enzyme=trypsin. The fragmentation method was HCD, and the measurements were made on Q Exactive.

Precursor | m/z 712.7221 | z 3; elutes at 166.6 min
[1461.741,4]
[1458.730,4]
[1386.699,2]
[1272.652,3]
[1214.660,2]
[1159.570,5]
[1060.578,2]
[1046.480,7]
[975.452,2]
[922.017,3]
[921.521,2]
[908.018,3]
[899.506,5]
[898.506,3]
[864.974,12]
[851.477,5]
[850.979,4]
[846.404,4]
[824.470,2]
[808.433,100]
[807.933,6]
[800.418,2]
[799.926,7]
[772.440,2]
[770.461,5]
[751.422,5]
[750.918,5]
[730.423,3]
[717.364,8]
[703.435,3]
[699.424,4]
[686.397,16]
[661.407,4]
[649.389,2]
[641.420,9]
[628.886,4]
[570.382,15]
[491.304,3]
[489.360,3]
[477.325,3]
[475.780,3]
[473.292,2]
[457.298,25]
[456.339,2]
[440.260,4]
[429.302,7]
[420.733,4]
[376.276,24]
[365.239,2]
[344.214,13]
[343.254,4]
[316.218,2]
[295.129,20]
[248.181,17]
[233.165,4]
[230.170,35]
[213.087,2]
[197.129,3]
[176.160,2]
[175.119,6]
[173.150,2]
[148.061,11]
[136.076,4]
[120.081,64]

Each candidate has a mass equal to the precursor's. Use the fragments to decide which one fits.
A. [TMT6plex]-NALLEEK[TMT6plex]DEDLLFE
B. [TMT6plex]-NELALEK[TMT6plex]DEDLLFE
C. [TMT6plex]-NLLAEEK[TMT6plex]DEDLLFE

The peptide is [TMT6plex]-NLLAEEK[TMT6plex]DEDLLFE (C).

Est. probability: 99%
Fragment matches: 120.081 is immonium F, 148.061 is y1, 230.170 is whole tag, 295.129 is y2, 316.218 is a1, 344.214 is b1, 429.302 is a2, 457.298 is b2, 473.292 is internal K[TMT6plex]D, 570.382 is b3, 628.886 is b7++, 641.420 is b4, 686.397 is b8++, 717.364 is internal K[TMT6plex]DED, 750.918 is b9++, 751.422 is b9++ 13C, 770.461 is b5, 799.926 is b10-NH3++, 808.433 is b10++, 864.974 is b11++, 899.506 is b6, 921.521 is b12++, 922.017 is b12++ 13C